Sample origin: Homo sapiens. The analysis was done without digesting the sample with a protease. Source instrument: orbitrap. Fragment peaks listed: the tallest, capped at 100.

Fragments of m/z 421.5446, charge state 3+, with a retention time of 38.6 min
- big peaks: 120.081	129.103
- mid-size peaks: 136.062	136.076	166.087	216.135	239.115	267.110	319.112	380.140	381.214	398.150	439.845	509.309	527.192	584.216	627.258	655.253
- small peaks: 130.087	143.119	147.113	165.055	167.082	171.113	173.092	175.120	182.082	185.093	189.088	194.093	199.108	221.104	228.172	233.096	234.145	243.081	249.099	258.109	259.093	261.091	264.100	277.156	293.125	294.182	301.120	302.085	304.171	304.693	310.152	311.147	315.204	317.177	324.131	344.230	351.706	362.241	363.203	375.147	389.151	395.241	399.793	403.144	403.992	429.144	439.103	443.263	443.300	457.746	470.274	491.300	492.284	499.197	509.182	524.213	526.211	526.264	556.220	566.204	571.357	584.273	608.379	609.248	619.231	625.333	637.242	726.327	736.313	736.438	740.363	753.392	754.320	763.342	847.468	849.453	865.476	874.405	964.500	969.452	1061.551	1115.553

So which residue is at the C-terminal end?
Phenylalanine, symbol F.

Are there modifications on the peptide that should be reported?
Nope.

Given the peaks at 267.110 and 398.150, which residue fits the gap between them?
The step is 131.040; methionine (M) has residue mass 131.040 and matches it.

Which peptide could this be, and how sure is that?
HEMEGAVKSKF 99%

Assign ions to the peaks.
120.081,F immonium
143.119,AV-CO internal
166.087,y1
171.113,AV internal
216.135,KS internal
228.172,VK internal
233.096,EM-CO internal
239.115,a2
243.081,EM-H2O internal
249.099,b2-H2O
258.109,EGA internal
261.091,EM internal
264.100,b4^2+
267.110,b2
277.156,y2-NH3
294.182,y2
304.693,y5^2+
315.204,VKS internal
344.230,KSK internal
363.203,y3-H2O
380.140,b3-H2O
381.214,y3
389.151,MEGA internal
398.150,b3
443.300,VKSK internal
491.300,y4-H2O
492.284,y4-NH3
499.197,a4
509.182,b4-H2O
509.309,y4
527.192,b4
556.220,a5
566.204,b5-H2O
584.216,b5
608.379,y5
627.258,a6
637.242,b6-H2O
655.253,b6
726.327,a7
736.313,b7-H2O
736.438,y7
754.320,b7
847.468,y8-H2O
865.476,y8
969.452,b9

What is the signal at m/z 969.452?
The peak at m/z 969.452 is b9: the first 9 residues (HEMEGAVKS), charge 1+.